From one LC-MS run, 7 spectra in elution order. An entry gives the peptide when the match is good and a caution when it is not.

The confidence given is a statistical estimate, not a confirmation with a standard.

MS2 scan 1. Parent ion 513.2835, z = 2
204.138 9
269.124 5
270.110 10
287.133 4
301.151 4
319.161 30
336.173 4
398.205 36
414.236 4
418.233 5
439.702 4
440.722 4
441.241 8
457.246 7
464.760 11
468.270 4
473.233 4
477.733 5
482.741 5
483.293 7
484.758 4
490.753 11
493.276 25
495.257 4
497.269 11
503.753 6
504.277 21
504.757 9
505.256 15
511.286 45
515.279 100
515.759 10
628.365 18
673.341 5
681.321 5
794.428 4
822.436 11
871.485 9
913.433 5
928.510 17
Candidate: none found
Precursor neutral mass: 1024.552 Da

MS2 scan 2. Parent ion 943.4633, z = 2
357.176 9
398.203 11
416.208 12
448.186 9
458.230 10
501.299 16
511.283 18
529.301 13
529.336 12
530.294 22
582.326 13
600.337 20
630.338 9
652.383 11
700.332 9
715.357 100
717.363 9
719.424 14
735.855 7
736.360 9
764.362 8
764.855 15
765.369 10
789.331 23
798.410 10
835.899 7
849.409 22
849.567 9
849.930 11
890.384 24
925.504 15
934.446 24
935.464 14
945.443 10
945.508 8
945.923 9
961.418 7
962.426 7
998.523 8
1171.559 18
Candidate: not identified
Precursor neutral mass: 1884.912 Da

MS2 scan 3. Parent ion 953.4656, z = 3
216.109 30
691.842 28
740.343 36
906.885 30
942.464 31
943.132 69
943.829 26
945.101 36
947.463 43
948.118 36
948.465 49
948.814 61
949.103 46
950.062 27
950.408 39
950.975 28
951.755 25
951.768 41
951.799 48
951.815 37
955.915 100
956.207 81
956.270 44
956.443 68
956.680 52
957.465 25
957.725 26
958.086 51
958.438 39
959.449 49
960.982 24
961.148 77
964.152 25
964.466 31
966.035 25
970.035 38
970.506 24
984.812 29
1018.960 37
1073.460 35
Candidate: no confident match
Precursor neutral mass: 2857.375 Da

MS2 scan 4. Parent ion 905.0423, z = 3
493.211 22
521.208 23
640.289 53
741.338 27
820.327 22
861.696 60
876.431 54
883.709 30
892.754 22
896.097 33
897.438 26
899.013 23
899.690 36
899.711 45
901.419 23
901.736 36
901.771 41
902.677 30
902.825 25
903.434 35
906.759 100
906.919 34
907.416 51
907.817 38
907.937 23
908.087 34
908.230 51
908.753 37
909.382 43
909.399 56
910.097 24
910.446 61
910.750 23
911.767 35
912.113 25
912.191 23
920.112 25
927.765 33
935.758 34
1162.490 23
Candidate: no peptide assigned
Precursor neutral mass: 2712.105 Da

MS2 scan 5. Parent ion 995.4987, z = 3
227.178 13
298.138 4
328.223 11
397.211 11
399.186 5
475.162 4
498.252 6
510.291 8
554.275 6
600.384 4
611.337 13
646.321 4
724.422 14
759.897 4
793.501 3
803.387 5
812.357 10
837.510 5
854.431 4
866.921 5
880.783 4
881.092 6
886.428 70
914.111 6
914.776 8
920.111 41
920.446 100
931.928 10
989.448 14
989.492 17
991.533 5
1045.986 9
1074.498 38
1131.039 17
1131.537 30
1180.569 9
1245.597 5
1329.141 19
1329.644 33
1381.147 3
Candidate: unidentified
Precursor neutral mass: 2983.474 Da

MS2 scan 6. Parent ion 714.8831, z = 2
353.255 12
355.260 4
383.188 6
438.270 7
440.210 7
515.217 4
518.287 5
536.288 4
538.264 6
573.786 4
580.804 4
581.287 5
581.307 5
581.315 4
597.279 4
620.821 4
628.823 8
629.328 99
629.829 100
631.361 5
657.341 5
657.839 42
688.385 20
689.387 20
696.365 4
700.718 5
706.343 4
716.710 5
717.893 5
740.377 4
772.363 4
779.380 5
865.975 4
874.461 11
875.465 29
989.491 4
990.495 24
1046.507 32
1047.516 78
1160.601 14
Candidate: no peptide assigned
Precursor neutral mass: 1427.752 Da
Part of the spectrum fits: LGPIGDWGLEIEK [z=2] - b5 438.270, y5 631.361, y6 688.385, y7 874.461, y8 989.491

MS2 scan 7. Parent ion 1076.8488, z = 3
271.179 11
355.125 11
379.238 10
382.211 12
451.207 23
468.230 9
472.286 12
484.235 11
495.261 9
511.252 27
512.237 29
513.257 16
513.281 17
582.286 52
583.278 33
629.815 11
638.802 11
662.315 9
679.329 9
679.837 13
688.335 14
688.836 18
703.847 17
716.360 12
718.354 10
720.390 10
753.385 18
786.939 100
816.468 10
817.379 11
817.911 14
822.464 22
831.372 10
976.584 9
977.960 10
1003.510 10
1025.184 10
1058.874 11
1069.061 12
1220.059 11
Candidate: no peptide assigned
Precursor neutral mass: 3227.525 Da

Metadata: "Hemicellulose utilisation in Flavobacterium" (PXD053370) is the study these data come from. In terms of species, the sample is from Flavobacterium sp. F52. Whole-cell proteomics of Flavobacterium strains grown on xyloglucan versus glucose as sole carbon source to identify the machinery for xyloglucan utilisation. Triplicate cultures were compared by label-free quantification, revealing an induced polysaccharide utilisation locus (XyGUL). Sample conditions: strain: DSM2064 (UW101); material: whole cells; medium: minimal A medium with xyloglucan. Proteins were proteolysed with trypsin. The peptides were measured on Orbitrap Fusion.